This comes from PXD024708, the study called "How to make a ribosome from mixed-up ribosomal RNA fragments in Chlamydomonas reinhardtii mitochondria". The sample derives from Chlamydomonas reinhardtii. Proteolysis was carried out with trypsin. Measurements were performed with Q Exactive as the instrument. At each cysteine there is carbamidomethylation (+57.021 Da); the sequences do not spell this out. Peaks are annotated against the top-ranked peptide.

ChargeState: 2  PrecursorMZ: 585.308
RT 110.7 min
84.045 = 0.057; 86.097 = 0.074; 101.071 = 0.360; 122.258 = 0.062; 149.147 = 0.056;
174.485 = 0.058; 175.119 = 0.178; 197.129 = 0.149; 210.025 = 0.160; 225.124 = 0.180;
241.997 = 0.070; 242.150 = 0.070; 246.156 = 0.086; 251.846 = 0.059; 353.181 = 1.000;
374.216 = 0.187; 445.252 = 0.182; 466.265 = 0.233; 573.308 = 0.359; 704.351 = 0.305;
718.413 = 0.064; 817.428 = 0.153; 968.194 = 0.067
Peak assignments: 175.119 = y1+ +R, 246.156 = y2+ +A, 374.216 = y4+ +GA, 445.252 = y5+ +A, 573.308 = y6+ +Q, 704.351 = y7+ +M, 817.428 = y8+ +L, 225.124 = b2+ +(-17.03)-QL, 353.181 = b3+ +Q, 466.265 = b4+ +L, 84.045 = a1+, 197.129 = a2+, 242.150 = int LQ, 86.097 = imm(L/I), 101.071 = imm(Q)
Best candidate: (-17.03)-QLQLMQAGAAR
Posterior probability: 0.99
PTMs: cyclisation to pyroglutamate on the N-terminus
Theoretical neutral mass: 1168.6023 Da
Protein match: Small ribosomal subunit protein mS23 (CHLRE_12g530500v5, A8IW03)
Organism: Chlamydomonas reinhardtii
Stretches of unproven order: Q1-L2, G8-A9